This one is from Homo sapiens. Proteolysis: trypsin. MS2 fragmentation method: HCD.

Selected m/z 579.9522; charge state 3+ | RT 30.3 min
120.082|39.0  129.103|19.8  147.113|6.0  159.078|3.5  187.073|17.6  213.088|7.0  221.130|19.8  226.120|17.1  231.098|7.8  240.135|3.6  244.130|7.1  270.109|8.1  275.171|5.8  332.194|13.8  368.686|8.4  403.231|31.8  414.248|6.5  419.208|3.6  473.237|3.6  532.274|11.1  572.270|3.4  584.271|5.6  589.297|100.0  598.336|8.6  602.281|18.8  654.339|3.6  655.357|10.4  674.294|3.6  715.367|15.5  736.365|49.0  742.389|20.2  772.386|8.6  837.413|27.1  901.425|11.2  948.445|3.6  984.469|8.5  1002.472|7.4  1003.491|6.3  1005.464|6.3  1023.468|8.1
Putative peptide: DKQTELGETFGEAGQK
How sure: 0.99
Chemical formula: C73H116N20O29; Theoretical neutral mass: 1736.8217 Da; Intensity explained: 83%; From protein: Mediator of RNA polymerase II transcription subunit 13 (MED13, Q9UHV7); Residues: 1771-1786; Protein's organism: Homo sapiens; Residues the ladder does not order: D1-K2, Q3-T4
Matched peaks: 147.11: y1; 275.17: y2; 332.19: y3; 403.23: y4; 532.27: y5; 589.30: y6; 736.37: y7; 368.69: y7^2; 837.41: y8; 419.21: y8^2; 244.13: b2; 473.24: b4; 602.28: b5; 715.37: b6; 772.39: b7; 901.43: b8; 1002.47: b9; 129.10: y1-H2O; 572.27: y6-NH3; 948.45: y9-H2O; 1005.46: y10-H2O; 226.12: b2-H2O; 584.27: b5-H2O; 984.47: b9-H2O; 159.08: int. GE-CO; 187.07: int. GE; 213.09: int. TE-H2O; 231.10: int. TE; 120.08: F immonium